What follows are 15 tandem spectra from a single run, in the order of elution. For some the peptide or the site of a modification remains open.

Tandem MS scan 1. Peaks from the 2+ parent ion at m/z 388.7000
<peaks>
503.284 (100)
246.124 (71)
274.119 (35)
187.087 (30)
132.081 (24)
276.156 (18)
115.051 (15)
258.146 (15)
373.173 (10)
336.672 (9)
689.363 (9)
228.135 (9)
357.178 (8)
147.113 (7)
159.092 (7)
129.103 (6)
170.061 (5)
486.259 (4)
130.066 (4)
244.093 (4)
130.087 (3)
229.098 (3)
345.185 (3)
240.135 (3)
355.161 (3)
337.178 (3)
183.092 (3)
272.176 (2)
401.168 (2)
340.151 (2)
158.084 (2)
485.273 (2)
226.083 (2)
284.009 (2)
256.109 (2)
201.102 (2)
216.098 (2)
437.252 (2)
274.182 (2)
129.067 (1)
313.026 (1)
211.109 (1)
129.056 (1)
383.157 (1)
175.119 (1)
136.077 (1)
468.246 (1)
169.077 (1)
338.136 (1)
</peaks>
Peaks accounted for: 147.113: y1 | 276.156: y2 | 503.284: y4 | 689.363: y5 | 345.185: y5^2 | 274.119: b2 | 129.103: y1-H2O | 130.087: y1-NH3 | 258.146: y2-H2O | 373.173: y3-NH3 | 485.273: y4-H2O | 486.259: y4-NH3 | 336.672: y5-NH3^2 | 256.109: b2-H2O | 246.124: a2 | 216.098: internal NE-CO | 226.083: internal NE-H2O | 228.135: internal IN | 244.093: internal NE | 357.178: internal INE | 159.092: imm. W
Peptide matches:
1. SWINEK 95%
Modifications: none
Bond coverage: 4 of 5
Species: Homo sapiens

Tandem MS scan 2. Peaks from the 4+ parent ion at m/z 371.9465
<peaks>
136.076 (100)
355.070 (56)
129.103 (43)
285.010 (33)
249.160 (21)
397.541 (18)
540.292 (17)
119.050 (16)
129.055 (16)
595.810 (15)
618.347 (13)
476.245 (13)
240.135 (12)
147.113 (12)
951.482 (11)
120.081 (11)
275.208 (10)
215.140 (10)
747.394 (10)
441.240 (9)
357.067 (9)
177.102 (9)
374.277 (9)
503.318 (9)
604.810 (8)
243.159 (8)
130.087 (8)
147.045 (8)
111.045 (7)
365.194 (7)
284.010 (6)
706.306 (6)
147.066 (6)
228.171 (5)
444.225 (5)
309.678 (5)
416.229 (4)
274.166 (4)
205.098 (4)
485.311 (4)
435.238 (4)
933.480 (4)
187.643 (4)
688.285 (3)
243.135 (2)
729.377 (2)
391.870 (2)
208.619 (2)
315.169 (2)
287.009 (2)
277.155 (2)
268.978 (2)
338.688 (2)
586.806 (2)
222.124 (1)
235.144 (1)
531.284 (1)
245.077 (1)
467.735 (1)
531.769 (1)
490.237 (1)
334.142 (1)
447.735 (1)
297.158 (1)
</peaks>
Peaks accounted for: 147.113: y1 | 275.208: y2 | 374.277: y3 | 187.643: y3^2 | 503.318: y4 | 618.347: y5 | 309.678: y5^2 | 747.394: y6 | 447.735: y7^2 | 951.482: y8 | 476.245: y8^2 | 540.292: y9^2 | 604.810: y10^2 | 441.240: y11^3 | 277.155: b2 | 129.103: y1-H2O | 130.087: y1-NH3 | 485.311: y4-H2O | 243.159: y4-H2O^2 | 729.377: y6-H2O | 365.194: y6-H2O^2 | 467.735: y8-NH3^2 | 531.284: y9-H2O^2 | 595.810: y10-H2O^2 | 249.160: a2 | 177.102: internal GF-CO | 205.098: internal GF | 215.140: internal LE-CO | 228.171: internal VK | 243.135: internal LE | 245.077: internal ED | 297.158: internal EKG-H2O | 315.169: internal EKG | 334.142: internal GFE | 120.081: imm. F | 136.076: imm. Y
Peptide matches:
1. YLEKGFEDEVKK 99%
Modifications: none
Bond coverage: 11 of 11
Species: Homo sapiens

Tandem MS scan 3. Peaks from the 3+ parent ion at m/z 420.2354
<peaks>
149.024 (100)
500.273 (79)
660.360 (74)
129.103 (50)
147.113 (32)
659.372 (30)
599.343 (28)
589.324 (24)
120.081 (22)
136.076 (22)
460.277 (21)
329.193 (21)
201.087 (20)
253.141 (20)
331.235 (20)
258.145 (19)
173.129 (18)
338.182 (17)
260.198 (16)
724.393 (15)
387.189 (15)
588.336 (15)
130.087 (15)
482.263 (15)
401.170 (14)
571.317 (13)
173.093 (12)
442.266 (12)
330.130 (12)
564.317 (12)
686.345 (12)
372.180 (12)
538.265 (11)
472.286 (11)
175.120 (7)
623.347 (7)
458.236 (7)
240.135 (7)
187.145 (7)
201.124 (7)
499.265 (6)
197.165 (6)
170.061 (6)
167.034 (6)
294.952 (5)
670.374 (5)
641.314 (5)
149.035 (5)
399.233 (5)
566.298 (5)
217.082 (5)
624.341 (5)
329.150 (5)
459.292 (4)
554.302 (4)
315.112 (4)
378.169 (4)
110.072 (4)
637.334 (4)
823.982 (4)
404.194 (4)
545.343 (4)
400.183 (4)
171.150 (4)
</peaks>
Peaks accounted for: 147.113: y1 | 260.198: y2 | 331.235: y3 | 460.277: y4 | 589.324: y5 | 660.360: y6 | 258.145: b2 | 387.189: b3 | 500.273: b4 | 599.343: b5 | 670.374: b6 | 129.103: y1-H2O | 130.087: y1-NH3 | 442.266: y4-H2O | 571.317: y5-H2O | 240.135: b2-H2O | 482.263: b4-H2O | 330.130: internal AEQ[+0.9840] | 372.180: internal EEL | 401.170: internal AEQ[+0.9840]A
Peptide matches:
1. KEELVAEQ[+0.9840]ALK 50%
2. KEELVAEQ[+0.9840]AIK 50%
I/L variants: identical fragment masses.

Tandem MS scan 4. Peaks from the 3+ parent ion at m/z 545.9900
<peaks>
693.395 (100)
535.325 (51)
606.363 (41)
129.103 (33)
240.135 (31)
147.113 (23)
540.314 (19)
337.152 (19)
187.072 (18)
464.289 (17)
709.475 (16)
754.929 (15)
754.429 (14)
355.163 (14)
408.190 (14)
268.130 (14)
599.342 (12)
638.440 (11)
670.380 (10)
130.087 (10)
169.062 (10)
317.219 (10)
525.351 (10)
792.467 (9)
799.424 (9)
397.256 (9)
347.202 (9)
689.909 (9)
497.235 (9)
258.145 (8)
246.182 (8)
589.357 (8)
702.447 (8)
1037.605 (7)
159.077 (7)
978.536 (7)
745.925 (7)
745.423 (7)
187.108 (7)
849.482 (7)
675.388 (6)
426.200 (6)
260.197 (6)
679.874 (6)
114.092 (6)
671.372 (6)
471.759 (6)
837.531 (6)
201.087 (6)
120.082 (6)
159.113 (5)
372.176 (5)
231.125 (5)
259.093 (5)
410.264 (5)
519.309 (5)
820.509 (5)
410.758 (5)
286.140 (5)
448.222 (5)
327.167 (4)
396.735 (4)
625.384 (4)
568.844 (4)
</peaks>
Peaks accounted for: 147.113: y1 | 260.197: y2 | 397.256: y3 | 525.351: y4 | 638.440: y5 | 709.475: y6 | 837.531: y7 | 1037.605: y9 | 519.309: y9^2 | 568.844: y10^2 | 625.384: y11^2 | 689.909: y12^2 | 754.429: y13^2 | 258.145: b2 | 599.342: b5 | 670.380: b6 | 799.424: b7 | 745.423: b13^2 | 129.103: y1-H2O | 130.087: y1-NH3 | 820.509: y7-NH3 | 410.758: y7-NH3^2 | 240.135: b2-H2O | 679.874: b12-H2O^2 | 540.314: parent-NH3^3 | 372.176: internal EEL | 745.925: b13^2+i | 754.929: y13^2+i
Peptide matches:
1. KEELVAEQAIKHLK 50%
2. KEELVAEQALKHLK 50%
I/L variants: identical fragment masses.

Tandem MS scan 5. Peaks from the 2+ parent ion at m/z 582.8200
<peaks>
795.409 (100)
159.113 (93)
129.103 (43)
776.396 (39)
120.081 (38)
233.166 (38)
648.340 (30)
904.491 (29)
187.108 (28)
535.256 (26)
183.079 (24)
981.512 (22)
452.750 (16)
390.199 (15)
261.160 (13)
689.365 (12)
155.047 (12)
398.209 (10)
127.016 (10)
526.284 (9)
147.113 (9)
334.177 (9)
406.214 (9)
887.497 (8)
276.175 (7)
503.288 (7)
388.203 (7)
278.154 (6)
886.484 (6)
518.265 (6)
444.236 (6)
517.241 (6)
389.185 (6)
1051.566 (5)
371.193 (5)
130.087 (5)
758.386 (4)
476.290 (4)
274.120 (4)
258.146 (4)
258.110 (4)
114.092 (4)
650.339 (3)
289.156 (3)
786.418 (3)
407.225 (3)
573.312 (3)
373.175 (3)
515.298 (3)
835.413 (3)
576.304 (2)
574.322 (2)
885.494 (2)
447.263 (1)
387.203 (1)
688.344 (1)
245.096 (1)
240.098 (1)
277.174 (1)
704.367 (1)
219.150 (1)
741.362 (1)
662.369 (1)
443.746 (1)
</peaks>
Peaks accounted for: 147.113: y1 | 390.199: y3 | 503.288: y4 | 689.365: y5 | 776.396: y6 | 904.491: y7 | 452.750: y7^2 | 1051.566: y8 | 526.284: y8^2 | 261.160: b2 | 476.290: b4 | 662.369: b5 | 129.103: y1-H2O | 130.087: y1-NH3 | 258.146: y2-H2O | 373.175: y3-NH3 | 758.386: y6-H2O | 886.484: y7-H2O | 443.746: y7-H2O^2 | 444.236: y7-NH3^2 | 233.166: a2 | 387.203: internal SWI | 515.298: internal KSWI | 120.081: imm. F
Peptide matches:
1. LFKSWINEK 90%
Modifications: none
Bond coverage: 7 of 8
Species: Homo sapiens

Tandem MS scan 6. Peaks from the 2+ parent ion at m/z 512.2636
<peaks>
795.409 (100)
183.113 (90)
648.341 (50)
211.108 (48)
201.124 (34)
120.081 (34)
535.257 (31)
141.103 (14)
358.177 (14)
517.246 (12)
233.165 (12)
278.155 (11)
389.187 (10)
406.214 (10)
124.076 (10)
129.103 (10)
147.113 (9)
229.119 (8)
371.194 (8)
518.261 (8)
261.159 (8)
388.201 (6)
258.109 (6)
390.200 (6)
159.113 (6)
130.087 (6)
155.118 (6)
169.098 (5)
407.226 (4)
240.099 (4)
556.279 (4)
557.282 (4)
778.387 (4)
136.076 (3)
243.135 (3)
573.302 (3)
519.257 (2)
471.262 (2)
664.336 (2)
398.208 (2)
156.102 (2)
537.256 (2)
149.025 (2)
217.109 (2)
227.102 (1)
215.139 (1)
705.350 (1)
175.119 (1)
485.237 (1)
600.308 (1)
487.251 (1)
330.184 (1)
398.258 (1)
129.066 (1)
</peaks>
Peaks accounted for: 147.113: y1 | 278.155: y2 | 406.214: y3 | 535.257: y4 | 648.341: y5 | 795.409: y6 | 398.208: y6^2 | 229.119: b2 | 129.103: y1-H2O | 130.087: y1-NH3 | 388.201: y3-H2O | 389.187: y3-NH3 | 517.246: y4-H2O | 778.387: y6-NH3 | 211.108: b2-H2O | 358.177: b3-H2O | 471.262: b4-H2O | 600.308: b5-H2O | 201.124: a2 | 215.139: internal LE-CO | 233.165: internal FL-CO | 240.099: internal EQ-H2O | 243.135: internal LE | 258.109: internal EQ | 261.159: internal FL | 371.194: internal LEQ | 518.261: internal FLEQ | 120.081: imm. F
Peptide matches:
1. [+42.0106]-SVFLEQMK 99%
Modifications: acetylation on the N-terminus
Bond coverage: 6 of 7
Species: Homo sapiens

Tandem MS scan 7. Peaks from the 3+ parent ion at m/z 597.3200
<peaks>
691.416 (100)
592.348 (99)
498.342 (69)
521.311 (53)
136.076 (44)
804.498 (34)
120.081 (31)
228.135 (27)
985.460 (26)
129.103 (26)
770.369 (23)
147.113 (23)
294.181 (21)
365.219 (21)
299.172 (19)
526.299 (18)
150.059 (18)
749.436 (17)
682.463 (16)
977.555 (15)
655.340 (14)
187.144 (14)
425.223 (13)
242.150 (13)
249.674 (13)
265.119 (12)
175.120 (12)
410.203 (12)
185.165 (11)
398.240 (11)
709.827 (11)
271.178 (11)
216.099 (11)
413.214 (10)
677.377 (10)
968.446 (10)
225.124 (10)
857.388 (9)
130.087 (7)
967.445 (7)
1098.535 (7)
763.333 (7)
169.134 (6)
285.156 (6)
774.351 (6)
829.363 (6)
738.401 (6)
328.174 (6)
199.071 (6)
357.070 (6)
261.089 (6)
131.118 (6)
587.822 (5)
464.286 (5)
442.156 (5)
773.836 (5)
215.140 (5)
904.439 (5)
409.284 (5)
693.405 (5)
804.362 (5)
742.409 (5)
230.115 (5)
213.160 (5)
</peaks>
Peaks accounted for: 147.113: y1 | 294.181: y2 | 365.219: y3 | 464.286: y4 | 521.311: y5 | 592.348: y6 | 691.416: y7 | 804.498: y8 | 228.135: b2 | 285.156: b3 | 413.214: b5 | 526.299: b6 | 655.340: b7 | 770.369: b8 | 985.460: b10 | 1098.535: b11 | 129.103: y1-H2O | 130.087: y1-NH3 | 967.445: b10-H2O | 185.165: internal LV-CO | 213.160: internal LV | 216.099: internal SQ | 242.150: internal QL | 299.172: internal GGAL | 120.081: imm. F | 968.446: b10-H2O+i
Peptide matches:
1. VQGGALEDSQLVAGVAFK with an M+1 precursor 90%
Modifications: none
Bond coverage: 14 of 17
Species: Homo sapiens

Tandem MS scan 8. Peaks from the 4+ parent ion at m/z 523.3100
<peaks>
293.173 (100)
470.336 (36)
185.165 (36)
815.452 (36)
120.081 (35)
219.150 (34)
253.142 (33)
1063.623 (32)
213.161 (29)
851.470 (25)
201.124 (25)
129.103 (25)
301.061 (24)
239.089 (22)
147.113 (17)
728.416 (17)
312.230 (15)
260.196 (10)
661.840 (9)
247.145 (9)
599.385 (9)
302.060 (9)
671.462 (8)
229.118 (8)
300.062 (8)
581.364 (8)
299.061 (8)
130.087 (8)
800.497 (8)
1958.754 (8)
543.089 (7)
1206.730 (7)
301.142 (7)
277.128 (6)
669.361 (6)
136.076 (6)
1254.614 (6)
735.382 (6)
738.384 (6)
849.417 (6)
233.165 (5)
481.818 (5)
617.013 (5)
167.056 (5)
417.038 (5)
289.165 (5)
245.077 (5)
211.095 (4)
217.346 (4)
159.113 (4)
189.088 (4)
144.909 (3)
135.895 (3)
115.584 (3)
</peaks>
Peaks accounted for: 147.113: y1 | 260.196: y2 | 470.336: y4 | 599.385: y5 | 728.416: y6 | 815.452: y7 | 213.161: b2 | 312.230: b3 | 1063.623: b9 | 129.103: y1-H2O | 130.087: y1-NH3 | 581.364: y5-H2O | 185.165: a2 | 120.081: imm. F | 136.076: imm. Y
Peptide matches:
1. IVVLFYKAEVLSEEPILK 99%
Modifications: none
Bond coverage: 9 of 17
Species: Homo sapiens

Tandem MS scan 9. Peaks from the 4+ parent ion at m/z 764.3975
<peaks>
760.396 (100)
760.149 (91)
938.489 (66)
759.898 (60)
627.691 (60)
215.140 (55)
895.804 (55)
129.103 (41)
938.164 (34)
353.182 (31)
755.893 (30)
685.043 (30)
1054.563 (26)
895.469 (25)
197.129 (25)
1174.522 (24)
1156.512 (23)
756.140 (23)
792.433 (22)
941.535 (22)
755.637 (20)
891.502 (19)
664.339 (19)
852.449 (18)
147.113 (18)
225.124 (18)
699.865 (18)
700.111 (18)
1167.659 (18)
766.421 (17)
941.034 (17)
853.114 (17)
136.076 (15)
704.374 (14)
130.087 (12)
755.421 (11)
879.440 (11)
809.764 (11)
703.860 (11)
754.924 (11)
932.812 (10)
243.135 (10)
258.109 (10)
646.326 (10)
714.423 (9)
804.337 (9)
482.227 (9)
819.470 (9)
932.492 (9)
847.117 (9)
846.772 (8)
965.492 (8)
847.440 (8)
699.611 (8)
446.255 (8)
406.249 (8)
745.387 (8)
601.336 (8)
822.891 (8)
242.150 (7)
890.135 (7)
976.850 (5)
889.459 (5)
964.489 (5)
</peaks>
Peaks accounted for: 147.113: y1 | 406.249: y3 | 664.339: y5 | 792.433: y6 | 891.502: y7 | 446.255: y7^2 | 1054.563: y8 | 1167.659: y9 | 754.924: y12^2 | 941.034: y15^2 | 627.691: y15^3 | 685.043: y17^3 | 809.764: y20^3 | 852.449: y21^3 | 895.469: y22^3 | 938.164: y23^3 | 243.135: b2 | 1174.522: b10 | 129.103: y1-H2O | 130.087: y1-NH3 | 646.326: y5-H2O | 225.124: b2-H2O | 353.182: b3-H2O | 482.227: b4-H2O | 1156.512: b10-H2O | 215.140: a2 | 759.898: parent-H2O^4 | 760.149: parent-NH3^4 | 242.150: internal LQ | 258.109: internal QE | 601.336: internal PFKDI | 714.423: internal PFKDII | 136.076: imm. Y | 755.421: y12^2+i | 760.396: parent-NH3^4+i | 895.804: y22^3+i | 941.535: y15^2+i
Peptide matches:
1. ELQEQMSRGDPFKDIILYVKEEMKK 99%
Modifications: none
Bond coverage: 14 of 24
Species: Homo sapiens

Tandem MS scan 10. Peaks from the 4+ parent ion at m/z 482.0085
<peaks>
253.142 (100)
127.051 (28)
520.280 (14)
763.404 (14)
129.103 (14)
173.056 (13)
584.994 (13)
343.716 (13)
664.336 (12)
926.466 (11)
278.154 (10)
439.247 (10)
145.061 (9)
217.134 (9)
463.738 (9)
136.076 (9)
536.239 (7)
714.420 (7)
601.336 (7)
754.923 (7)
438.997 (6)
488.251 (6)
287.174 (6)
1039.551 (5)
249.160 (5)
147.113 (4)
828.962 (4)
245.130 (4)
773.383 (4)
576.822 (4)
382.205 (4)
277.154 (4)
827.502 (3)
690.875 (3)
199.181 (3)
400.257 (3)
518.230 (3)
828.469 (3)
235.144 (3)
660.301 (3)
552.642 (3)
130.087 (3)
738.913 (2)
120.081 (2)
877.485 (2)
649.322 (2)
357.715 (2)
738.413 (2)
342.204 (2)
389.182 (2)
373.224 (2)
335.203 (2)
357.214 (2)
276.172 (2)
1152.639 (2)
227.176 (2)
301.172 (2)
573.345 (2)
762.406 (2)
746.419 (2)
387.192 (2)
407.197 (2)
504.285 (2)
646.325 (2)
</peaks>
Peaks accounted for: 147.113: y1 | 278.154: y2 | 407.197: y3 | 536.239: y4 | 664.336: y5 | 763.404: y6 | 382.205: y6^2 | 926.466: y7 | 463.738: y7^2 | 1039.551: y8 | 520.280: y8^2 | 1152.639: y9 | 576.822: y9^2 | 690.875: y11^2 | 754.923: y12^2 | 552.642: y13^3 | 584.994: y14^3 | 438.997: y14^4 | 173.056: b2 | 660.301: b6 | 773.383: b7 | 387.192: b7^2 | 129.103: y1-H2O | 130.087: y1-NH3 | 389.182: y3-H2O | 518.230: y4-H2O | 646.325: y5-H2O | 145.061: a2 | 199.181: internal II-CO | 217.134: internal PF-CO | 227.176: internal II | 245.130: internal PF | 249.160: internal LY-CO | 276.172: internal FK | 277.154: internal LY | 342.204: internal DII | 357.214: internal KDI | 373.224: internal PFK | 488.251: internal DPFK | 504.285: internal FKDI | 601.336: internal PFKDI | 714.420: internal PFKDII | 120.081: imm. F | 136.076: imm. Y | 439.247: y14^4+i
Peptide matches:
1. GDPFKDIILYVKEEMK 99%
Modifications: none
Bond coverage: 14 of 15
Species: Homo sapiens

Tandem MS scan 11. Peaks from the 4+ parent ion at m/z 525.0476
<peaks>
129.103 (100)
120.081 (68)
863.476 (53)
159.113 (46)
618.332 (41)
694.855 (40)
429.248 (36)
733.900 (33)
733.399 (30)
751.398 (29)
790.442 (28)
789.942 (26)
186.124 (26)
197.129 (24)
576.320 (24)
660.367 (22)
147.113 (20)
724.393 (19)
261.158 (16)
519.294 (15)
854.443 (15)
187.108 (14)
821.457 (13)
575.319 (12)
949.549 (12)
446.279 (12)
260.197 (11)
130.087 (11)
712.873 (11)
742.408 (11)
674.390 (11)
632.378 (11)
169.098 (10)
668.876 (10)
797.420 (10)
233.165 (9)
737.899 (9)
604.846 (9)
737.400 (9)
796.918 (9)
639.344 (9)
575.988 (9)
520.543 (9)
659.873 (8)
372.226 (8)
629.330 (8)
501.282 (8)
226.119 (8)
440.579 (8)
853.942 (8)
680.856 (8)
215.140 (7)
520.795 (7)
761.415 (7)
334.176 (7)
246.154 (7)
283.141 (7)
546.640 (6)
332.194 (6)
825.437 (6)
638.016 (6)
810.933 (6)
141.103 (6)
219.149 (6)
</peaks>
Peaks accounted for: 147.113: y1 | 260.197: y2 | 446.279: y3 | 575.319: y4 | 674.390: y5 | 821.457: y6 | 949.549: y7 | 604.846: y9^2 | 668.876: y10^2 | 733.399: y11^2 | 789.942: y12^2 | 863.476: y13^2 | 575.988: y13^3 | 638.016: y15^3 | 186.124: b2 | 372.226: b4 | 519.294: b5 | 632.378: b6 | 761.415: b7 | 129.103: y1-H2O | 130.087: y1-NH3 | 429.248: y3-NH3 | 659.873: y10-H2O^2 | 660.367: y10-NH3^2 | 724.393: y11-H2O^2 | 169.098: b2-NH3 | 501.282: b5-H2O | 520.543: parent-H2O^4 | 520.795: parent-NH3^4 | 159.113: internal SV-CO | 187.108: internal SV | 334.176: internal SVF | 120.081: imm. F | 733.900: y11^2+i | 790.442: y12^2+i
Peptide matches:
1. GKSVFLEQMKKFVEWLK 99%
Modifications: none
Bond coverage: 13 of 16
Species: Homo sapiens

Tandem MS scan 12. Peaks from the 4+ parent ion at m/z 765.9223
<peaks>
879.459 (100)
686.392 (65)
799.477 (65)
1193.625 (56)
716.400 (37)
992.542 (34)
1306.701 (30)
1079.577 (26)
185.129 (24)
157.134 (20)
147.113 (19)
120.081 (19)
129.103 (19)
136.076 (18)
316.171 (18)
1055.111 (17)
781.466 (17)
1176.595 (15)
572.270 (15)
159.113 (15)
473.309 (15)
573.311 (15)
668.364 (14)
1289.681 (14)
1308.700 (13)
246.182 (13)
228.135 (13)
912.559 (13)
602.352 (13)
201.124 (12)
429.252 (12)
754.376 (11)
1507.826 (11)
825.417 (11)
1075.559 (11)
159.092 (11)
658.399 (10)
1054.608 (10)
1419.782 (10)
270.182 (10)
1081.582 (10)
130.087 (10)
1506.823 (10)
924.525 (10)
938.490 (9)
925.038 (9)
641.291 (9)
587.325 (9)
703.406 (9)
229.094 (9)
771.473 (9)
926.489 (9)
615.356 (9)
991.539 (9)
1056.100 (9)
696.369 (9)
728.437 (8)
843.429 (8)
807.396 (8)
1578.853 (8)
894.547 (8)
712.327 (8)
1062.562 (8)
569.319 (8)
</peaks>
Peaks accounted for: 147.113: y1 | 246.182: y2 | 473.309: y4 | 602.352: y5 | 716.400: y6 | 879.459: y7 | 992.542: y8 | 1079.577: y9 | 1193.625: y10 | 1306.701: y11 | 1419.782: y12 | 1506.823: y13 | 185.129: b2 | 316.171: b3 | 429.252: b4 | 587.325: b6 | 686.392: b7 | 799.477: b8 | 912.559: b9 | 129.103: y1-H2O | 130.087: y1-NH3 | 1062.562: y9-NH3 | 1176.595: y10-NH3 | 1289.681: y11-NH3 | 569.319: b6-H2O | 781.466: b8-H2O | 894.547: b9-H2O | 157.134: a2 | 658.399: a7 | 201.124: internal SI | 228.135: internal LN | 270.182: internal GVL | 136.076: imm. Y | 1507.826: y13+i
Peptide matches:
1. LAMLTGVLLAN[+0.9840]GTLNASILNSLYNENLVK 80%
2. LAMLTGVLLANGTLN[+0.9840]ASILNSLYNENLVK 15%
The fragments leave the site open.
Species: Homo sapiens

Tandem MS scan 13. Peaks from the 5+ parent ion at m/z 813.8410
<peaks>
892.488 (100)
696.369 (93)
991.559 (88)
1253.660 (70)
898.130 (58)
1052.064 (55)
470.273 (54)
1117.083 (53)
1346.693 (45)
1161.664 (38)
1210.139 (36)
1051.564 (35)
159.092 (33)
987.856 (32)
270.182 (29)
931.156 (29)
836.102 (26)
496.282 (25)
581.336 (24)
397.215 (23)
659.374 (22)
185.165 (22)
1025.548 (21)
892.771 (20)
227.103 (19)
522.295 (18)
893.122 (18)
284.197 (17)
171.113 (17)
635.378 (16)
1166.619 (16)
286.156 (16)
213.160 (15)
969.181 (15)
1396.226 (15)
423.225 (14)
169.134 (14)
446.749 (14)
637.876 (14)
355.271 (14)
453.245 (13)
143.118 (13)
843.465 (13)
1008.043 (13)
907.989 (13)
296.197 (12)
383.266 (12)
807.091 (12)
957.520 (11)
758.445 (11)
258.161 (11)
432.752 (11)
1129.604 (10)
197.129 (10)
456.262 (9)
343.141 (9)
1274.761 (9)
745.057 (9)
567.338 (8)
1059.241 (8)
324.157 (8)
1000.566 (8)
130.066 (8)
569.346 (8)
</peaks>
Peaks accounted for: 659.374: y6 | 758.445: y7 | 1000.566: y9 | 1129.604: y10 | 843.465: y14^2 | 907.989: y15^2 | 957.520: y16^2 | 1008.043: y17^2 | 1051.564: y18^2 | 1117.083: y19^2 | 745.057: y19^3 | 1166.619: y20^2 | 1210.139: y21^2 | 807.091: y21^3 | 1253.660: y22^2 | 836.102: y22^3 | 1346.693: y23^2 | 898.130: y23^3 | 1396.226: y24^2 | 931.156: y24^3 | 987.856: y26^3 | 1025.548: y27^3 | 470.273: b4 | 696.369: b6 | 397.215: b7^2 | 892.488: b8 | 446.749: b8^2 | 991.559: b9 | 496.282: b9^2 | 1161.664: b11 | 581.336: b11^2 | 1274.761: b12 | 637.876: b12^2 | 286.156: y5-NH3^2 | 453.245: b4-NH3 | 143.118: internal IG-CO | 169.134: internal PV-CO | 171.113: internal IG | 185.165: internal VI-CO | 197.129: internal PV | 213.160: internal VI | 227.103: internal PE | 270.182: internal VIG | 284.197: internal IGI | 296.197: internal PVV | 324.157: internal PEP | 383.266: internal VIGI | 423.225: internal PEPV | 456.262: internal GIVW | 522.295: internal PEPVV | 635.378: internal PEPVVI | 159.092: imm. W | 1052.064: y18^2+i
Peptide matches:
1. KNNIPEPVVIGIVWSSVMSTVEWNKKEELVAEQAIK 99%
Modifications: none
Bond coverage: 22 of 35
Species: Homo sapiens

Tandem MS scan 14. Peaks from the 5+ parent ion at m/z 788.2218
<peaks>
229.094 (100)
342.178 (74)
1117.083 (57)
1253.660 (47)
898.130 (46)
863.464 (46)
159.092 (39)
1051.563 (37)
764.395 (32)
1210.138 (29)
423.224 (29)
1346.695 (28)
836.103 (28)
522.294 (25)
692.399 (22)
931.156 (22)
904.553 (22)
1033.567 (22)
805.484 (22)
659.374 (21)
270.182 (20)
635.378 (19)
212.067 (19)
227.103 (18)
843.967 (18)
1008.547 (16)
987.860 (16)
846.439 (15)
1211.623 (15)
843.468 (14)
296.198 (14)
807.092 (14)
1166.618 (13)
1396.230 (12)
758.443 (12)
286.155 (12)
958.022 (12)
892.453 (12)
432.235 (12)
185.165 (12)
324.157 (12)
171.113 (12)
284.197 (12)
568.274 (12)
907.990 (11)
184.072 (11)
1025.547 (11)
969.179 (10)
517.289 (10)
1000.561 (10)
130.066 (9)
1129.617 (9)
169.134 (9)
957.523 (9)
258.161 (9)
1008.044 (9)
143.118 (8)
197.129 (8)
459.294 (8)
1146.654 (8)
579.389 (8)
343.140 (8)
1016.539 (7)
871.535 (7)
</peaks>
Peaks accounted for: 459.294: y4 | 659.374: y6 | 758.443: y7 | 871.535: y8 | 1000.561: y9 | 1129.617: y10 | 843.468: y14^2 | 907.990: y15^2 | 957.523: y16^2 | 1008.044: y17^2 | 1051.563: y18^2 | 1117.083: y19^2 | 1166.618: y20^2 | 1210.138: y21^2 | 807.092: y21^3 | 1253.660: y22^2 | 836.103: y22^3 | 1346.695: y23^2 | 898.130: y23^3 | 1396.230: y24^2 | 931.156: y24^3 | 987.860: y26^3 | 1025.547: y27^3 | 229.094: b2 | 342.178: b3 | 568.274: b5 | 764.395: b7 | 863.464: b8 | 1033.567: b10 | 1146.654: b11 | 212.067: b2-NH3 | 846.439: b8-NH3 | 1016.539: b10-NH3 | 143.118: internal IG-CO | 169.134: internal PV-CO | 171.113: internal IG | 197.129: internal PV | 227.103: internal PE | 258.161: internal VW-CO | 270.182: internal VIG | 284.197: internal IGI | 286.155: internal VW | 296.198: internal PVV | 324.157: internal PEP | 423.224: internal PEPV | 522.294: internal PEPVV | 579.389: internal PVVIGI | 635.378: internal PEPVVI | 159.092: imm. W | 843.967: y14^2+i | 958.022: y16^2+i | 1008.547: y17^2+i
Peptide matches:
1. NNIPEPVVIGIVWSSVMSTVEWNKKEELVAEQAIK 99%
Modifications: none
Bond coverage: 24 of 34
Species: Homo sapiens

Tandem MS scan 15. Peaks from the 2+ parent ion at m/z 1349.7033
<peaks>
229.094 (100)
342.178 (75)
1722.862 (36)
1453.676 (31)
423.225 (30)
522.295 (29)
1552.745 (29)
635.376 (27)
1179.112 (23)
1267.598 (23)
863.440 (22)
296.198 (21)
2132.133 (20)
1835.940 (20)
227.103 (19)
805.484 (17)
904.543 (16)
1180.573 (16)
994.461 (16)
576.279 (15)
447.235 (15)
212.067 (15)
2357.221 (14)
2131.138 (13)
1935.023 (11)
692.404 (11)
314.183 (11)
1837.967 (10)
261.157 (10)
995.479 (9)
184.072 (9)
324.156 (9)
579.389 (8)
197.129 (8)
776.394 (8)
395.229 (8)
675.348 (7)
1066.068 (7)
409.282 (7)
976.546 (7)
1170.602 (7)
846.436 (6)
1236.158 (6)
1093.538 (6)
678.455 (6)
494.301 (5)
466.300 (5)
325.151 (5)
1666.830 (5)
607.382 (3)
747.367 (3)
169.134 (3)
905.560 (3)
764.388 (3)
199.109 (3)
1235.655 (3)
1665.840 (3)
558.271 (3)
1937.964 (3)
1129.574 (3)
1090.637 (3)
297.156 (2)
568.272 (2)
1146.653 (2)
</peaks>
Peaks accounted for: 261.157: y2 | 447.235: y3 | 576.279: y4 | 675.348: y5 | 776.394: y6 | 994.461: y8 | 1093.538: y9 | 1180.573: y10 | 1267.598: y11 | 1453.676: y12 | 1552.745: y13 | 1665.840: y14 | 1722.862: y15 | 1935.023: y17 | 2131.138: y19 | 1066.068: y19^2 | 2357.221: y21 | 1179.112: y21^2 | 1235.655: y22^2 | 229.094: b2 | 342.178: b3 | 568.272: b5 | 764.388: b7 | 976.546: b9 | 1146.653: b11 | 558.271: y4-H2O | 1170.602: y21-NH3^2 | 212.067: b2-NH3 | 325.151: b3-NH3 | 747.367: b7-NH3 | 846.436: b8-NH3 | 314.183: a3 | 169.134: internal PV-CO | 197.129: internal PV | 199.109: internal PE-CO | 227.103: internal PE | 296.198: internal PVV | 324.156: internal PEP | 409.282: internal PVVI | 423.225: internal PEPV | 466.300: internal PVVIG | 522.295: internal PEPVV | 579.389: internal PVVIGI | 635.376: internal PEPVVI | 1236.158: y22^2+i | 1666.830: y14+i | 2132.133: y19+i
Peptide matches:
1. NNIPEPVVIGIVWSSVMSTVEWNK 99%
Modifications: none
Bond coverage: 17 of 23
Species: Homo sapiens

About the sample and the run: Origin (species): Homo sapiens. Proteolysis was carried out with trypsin. Method used for fragmentation: HCD.